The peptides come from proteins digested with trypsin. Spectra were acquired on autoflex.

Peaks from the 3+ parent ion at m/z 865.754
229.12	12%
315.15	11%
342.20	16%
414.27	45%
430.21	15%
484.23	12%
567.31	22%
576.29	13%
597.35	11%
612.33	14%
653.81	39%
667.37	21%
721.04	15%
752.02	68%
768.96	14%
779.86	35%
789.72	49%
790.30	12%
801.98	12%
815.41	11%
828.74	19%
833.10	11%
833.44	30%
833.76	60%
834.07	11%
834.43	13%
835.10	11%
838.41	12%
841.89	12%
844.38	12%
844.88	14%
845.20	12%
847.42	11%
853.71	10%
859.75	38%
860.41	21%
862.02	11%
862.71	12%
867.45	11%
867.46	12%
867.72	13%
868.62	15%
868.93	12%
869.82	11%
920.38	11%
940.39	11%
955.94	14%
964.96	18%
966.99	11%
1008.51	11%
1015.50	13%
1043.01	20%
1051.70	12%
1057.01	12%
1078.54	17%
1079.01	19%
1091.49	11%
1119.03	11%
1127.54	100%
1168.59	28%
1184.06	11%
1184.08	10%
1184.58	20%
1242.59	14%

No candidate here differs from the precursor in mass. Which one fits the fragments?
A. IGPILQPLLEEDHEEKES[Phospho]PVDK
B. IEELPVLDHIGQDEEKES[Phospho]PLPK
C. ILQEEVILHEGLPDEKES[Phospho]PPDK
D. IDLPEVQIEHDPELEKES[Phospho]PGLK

Result: D, IDLPEVQIEHDPELEKES[Phospho]PGLK. Matched b and y ion counts: 0 for A, 0 for B, 1 for C and 14 for D.

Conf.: near certain
Peak identities: 1127.54 [y19(2+)], 752.02 [y19(3+)], 789.72 [y20(3+)], 414.27 [y4], 653.81 [y11(2+)], 859.75 [prec-H2O(3+)], 779.86 [y13(2+)], 567.31 [internal-PEVQI], 667.37 [b6], 1184.58 [y20(2+) 13C], 1079.01 [y18(2+)], 964.96 [y16(2+)], 1078.54 [y19-H3PO4(2+)], 342.20 [b3], 844.88 [y14(2+) 13C], 612.33 [y6-H3PO4], 955.94 [y16-H2O(2+)], 844.38 [y14(2+)], 484.23 [y8(2+)], 229.12 [b2], 838.41 [y7], 833.10 [prec-H3PO4(3+)], 1119.03 [y19-NH3(2+)], 1091.49 [b18(2+)], 1184.08 [y20(2+)]